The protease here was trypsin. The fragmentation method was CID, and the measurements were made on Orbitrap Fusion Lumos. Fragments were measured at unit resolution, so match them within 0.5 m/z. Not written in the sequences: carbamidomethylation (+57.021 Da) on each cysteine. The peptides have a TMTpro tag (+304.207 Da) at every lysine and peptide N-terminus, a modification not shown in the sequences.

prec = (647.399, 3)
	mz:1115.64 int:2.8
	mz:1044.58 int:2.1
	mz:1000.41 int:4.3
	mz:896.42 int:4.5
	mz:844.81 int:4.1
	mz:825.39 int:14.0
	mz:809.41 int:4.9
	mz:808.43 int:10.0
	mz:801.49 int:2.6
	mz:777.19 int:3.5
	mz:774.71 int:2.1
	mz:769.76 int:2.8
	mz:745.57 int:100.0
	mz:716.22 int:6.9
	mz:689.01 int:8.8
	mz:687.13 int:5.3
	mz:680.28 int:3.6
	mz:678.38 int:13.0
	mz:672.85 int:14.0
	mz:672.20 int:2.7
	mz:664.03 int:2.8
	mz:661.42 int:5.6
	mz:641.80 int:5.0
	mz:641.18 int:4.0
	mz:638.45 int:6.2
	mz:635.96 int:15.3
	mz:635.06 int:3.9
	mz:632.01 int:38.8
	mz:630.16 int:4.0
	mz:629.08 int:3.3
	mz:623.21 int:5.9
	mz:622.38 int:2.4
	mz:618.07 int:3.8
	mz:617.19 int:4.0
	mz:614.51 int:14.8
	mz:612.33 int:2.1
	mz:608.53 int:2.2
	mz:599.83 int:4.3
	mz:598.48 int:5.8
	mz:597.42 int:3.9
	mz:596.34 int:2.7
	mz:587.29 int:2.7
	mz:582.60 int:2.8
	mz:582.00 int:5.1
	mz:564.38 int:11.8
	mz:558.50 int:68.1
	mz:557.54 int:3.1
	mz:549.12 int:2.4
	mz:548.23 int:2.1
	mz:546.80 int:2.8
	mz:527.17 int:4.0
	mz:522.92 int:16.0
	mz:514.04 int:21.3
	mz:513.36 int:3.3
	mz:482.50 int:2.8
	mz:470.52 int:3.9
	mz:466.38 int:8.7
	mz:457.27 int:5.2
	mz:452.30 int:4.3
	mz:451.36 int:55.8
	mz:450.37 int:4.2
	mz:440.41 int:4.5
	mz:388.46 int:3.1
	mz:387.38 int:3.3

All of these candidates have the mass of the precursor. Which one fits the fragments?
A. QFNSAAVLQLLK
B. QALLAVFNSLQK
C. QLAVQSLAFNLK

C.

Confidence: 99%
Fragment annotation: 451.36 (y1) | 452.30 (y1 iso1) | 466.38 (b6++) | 514.04 (b7-H2O++) | 522.92 (b7++) | 558.50 (b8++) | 564.38 (y2) | 617.19 (b3) | 632.01 (b9++) | 678.38 (y3) | 689.01 (b10++ or y10-H2O++) | 745.57 (b11++) | 808.43 (y4-NH3) | 809.41 (y4-NH3 iso1) | 825.39 (y4) | 896.42 (y5) | 1044.58 (b7) | 1115.64 (b8)